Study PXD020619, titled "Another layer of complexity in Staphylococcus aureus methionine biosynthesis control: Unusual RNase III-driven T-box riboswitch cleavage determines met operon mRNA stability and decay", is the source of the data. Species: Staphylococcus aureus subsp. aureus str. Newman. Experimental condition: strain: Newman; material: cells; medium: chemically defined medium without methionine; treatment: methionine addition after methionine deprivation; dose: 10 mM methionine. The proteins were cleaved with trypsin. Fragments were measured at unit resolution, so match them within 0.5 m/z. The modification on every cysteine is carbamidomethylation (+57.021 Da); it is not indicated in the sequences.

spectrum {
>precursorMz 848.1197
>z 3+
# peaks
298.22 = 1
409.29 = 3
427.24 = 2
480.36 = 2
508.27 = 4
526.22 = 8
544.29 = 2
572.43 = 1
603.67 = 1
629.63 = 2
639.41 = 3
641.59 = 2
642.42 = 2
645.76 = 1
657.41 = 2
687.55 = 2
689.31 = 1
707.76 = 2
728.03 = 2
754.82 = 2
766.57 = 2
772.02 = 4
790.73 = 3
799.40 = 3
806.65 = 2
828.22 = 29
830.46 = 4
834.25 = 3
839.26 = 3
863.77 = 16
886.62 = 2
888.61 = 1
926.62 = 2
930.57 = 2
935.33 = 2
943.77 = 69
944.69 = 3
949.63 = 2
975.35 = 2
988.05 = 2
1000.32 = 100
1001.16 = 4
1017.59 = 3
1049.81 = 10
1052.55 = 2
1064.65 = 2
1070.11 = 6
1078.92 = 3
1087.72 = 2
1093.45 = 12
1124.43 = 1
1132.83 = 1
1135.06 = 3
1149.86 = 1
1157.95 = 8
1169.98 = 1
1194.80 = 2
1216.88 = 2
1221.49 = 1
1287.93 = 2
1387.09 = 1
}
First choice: EVESVICAPAIQLDALTTAVKEGK (confidence 90%)
Calculated monoisotopic mass: 2541.3360 Da | Mass error: +0.5 ppm | Matched intensity: 70% | Cleavages seen: 8 of 23 | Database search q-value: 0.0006 | Protein's organism: Staphylococcus aureus | Order not fixed by the main ion series: E1-V2, P9-D14, A15-K24
Peak assignments: 1017.59: y10, 828.22: y16²⁺, 863.77: y17²⁺, 943.77: y18²⁺, 1000.32: y19²⁺, 1049.81: y20²⁺, 1093.45: y21²⁺, 1157.95: y22²⁺, 526.22: b5-H2O, 639.41: b6-H2O